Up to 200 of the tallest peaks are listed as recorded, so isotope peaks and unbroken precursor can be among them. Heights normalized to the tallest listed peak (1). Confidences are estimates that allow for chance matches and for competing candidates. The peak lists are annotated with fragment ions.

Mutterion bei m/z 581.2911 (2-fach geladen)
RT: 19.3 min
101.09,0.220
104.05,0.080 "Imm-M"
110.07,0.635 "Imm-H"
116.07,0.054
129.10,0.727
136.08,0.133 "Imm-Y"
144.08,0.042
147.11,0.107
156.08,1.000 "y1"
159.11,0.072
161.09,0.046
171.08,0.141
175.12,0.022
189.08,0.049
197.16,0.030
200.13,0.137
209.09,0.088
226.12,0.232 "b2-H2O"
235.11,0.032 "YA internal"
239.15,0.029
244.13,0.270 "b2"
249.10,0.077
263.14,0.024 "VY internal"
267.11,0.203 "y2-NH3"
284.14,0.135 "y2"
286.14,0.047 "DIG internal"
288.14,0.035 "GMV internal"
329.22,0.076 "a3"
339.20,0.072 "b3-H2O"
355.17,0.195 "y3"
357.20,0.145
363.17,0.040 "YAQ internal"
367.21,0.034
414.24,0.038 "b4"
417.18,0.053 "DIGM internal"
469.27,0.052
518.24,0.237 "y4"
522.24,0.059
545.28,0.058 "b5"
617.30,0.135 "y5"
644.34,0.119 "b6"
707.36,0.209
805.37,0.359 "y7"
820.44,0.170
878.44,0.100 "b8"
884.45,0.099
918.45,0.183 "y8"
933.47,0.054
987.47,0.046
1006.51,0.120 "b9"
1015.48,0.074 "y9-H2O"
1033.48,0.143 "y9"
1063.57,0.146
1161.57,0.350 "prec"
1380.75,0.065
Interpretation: KDIGMVYAQH
Reliability: 99%
Close rivals: none found
Calculated mass: 1160.5648 Da; Precursor mass error: +2.4 ppm; Bond coverage: 9 of 9; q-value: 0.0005; Observed mass: 1160.568 Da; Specificity: one end was not made by the enzyme; Order not fixed by the main ion series: none

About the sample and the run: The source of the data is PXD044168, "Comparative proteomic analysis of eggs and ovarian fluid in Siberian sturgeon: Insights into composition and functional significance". Sample origin: Acipenser baerii. Enzyme used for proteolysis: trypsin. Source instrument: Orbitrap Exploris 480.